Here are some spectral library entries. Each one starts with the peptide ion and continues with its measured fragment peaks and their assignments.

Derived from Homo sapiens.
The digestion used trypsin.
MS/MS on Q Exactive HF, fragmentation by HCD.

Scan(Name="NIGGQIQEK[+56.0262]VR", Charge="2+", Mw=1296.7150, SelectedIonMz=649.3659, ions={
    101.072: (93, "Q immonium"),
    102.056: (22, "E immonium"),
    110.072: 40,
    112.088: (24, "R-17 immonium"),
    115.088: 24,
    118.951: 39,
    120.082: 39,
    126.092: 32,
    129.103: 390,
    130.088: 22,
    130.098: 25,
    136.077: 62,
    140.108: 448,
    141.102: 41,
    147.114: 31,
    155.119: 116,
    157.135: 56,
    159.079: 24,
    159.093: 96,
    171.114: (25, "internal IG"),
    173.129: 25,
    175.120: (280, "y1"),
    183.113: 102,
    185.130: 23,
    185.166: 78,
    200.109: 22,
    200.140: (999, "a2"),
    202.155: 24,
    204.115: 29,
    211.109: (31, "b2-17"),
    212.105: 24,
    213.161: 29,
    226.157: 26,
    228.135: (262, "b2"),
    241.156: 23,
    242.151: (26, "internal QI"),
    243.110: (79, "internal GGQ"),
    244.169: 35,
    268.131: (23, "b3-17"),
    274.189: (49, "y2"),
    275.174: 39,
    282.184: 46,
    285.159: (44, "b3"),
    296.162: 38,
    298.121: 29,
    303.257: 29,
    312.189: 43,
    315.147: 33,
    321.156: 21,
    356.195: (41, "internal IGGQ"),
    359.204: 25,
    364.139: 45,
    366.182: 42,
    398.204: 27,
    426.274: 27,
    436.186: 32,
    441.286: (31, "y3-17"),
    443.784: 60,
    456.296: 48,
    458.311: (85, "y3"),
    461.256: 60,
    492.308: 89,
    508.304: 60,
    529.220: 45,
    544.323: 24,
    587.354: (131, "y4"),
    597.341: 28,
    632.344: 22,
    641.349: 23,
    643.292: 34,
    682.417: 69,
    682.756: 28,
    683.091: 30,
    688.095: 137,
    688.429: 182,
    688.762: 114,
    698.399: 44,
    715.413: (312, "y5"),
    725.404: 46,
    785.473: 43,
    789.503: 28,
    828.497: (244, "y6"),
    832.438: 24,
    833.442: 25,
    838.481: 32,
    851.549: 47,
    863.435: 30,
    886.561: 51,
    955.578: 22,
    956.567: 86,
    983.607: 185,
    985.632: 24,
    1000.552: 42,
    1013.580: (146, "y8"),
    1053.580: (52, "y9-17"),
    1070.599: (969, "y9"),
    1080.592: 24,
    1084.511: 24,
    1105.717: 33,
    1193.674: 37
})
Certainty: 90%